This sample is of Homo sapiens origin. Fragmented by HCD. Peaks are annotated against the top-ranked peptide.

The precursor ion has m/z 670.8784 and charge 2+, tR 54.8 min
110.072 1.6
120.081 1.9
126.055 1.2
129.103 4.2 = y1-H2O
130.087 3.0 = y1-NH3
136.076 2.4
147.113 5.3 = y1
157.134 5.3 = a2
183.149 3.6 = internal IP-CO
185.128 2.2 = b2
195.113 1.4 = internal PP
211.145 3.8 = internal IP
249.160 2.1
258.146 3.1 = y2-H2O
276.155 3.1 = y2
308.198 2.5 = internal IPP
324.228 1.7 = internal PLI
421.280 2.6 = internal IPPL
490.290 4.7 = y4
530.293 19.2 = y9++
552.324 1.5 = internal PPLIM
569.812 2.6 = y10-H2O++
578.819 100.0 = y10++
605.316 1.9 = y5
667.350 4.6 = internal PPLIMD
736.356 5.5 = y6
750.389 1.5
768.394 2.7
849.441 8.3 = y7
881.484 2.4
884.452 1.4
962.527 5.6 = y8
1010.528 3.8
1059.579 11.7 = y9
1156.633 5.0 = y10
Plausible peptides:
- AIPPLIMDTLEK (prob. 99%)
Modified residues: none; Calculated monoisotopic mass: 1339.7421 Da; Neutral mass: 1339.742 Da